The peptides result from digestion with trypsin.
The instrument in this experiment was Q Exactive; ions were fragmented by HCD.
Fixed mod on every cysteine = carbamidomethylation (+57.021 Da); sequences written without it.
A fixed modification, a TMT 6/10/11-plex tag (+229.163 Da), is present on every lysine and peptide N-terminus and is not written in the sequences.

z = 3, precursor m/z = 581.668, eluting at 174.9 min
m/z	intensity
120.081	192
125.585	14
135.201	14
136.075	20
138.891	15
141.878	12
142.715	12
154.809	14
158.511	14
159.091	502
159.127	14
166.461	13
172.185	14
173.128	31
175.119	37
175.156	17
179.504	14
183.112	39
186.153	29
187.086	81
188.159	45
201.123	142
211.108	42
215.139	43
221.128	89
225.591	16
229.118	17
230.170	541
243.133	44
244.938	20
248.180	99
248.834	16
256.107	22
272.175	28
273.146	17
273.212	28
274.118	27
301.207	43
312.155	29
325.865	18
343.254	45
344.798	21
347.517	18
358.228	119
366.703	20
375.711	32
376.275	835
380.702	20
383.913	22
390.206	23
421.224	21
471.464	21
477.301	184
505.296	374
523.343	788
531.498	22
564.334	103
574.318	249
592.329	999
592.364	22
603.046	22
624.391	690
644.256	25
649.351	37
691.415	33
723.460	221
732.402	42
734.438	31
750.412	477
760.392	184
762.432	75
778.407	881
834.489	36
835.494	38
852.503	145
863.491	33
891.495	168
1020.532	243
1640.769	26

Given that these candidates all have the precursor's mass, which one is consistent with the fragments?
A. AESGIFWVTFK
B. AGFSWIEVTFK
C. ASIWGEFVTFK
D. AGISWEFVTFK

Select B (AGFSWIEVTFK).

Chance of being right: 99%
Fragment assignments: 120.081 -> imm(F), 159.091 -> imm(W), 173.128 -> int(VT-CO), 183.112 -> int(VT-H2O), 201.123 -> int(VT), 211.108 -> int(EV-H2O), 215.139 -> int(IE-CO), 229.118 -> int(EV), 230.170 -> tag ion, 243.133 -> int(IE), 256.107 -> int(SW-H2O), 273.212 -> a1, 274.118 -> int(SW), 301.207 -> b1, 358.228 -> b2, 376.275 -> y1, 477.301 -> a3, 505.296 -> b3, 523.343 -> y2, 564.334 -> a4, 574.318 -> b4-H2O, 592.329 -> b4, 624.391 -> y3, 723.460 -> y4, 750.412 -> a5, 760.392 -> b5-H2O, 778.407 -> b5, 834.489 -> y5-H2O, 835.494 -> y5-H2O M+1, 852.503 -> y5, 863.491 -> a6, 891.495 -> b6, 1020.532 -> b7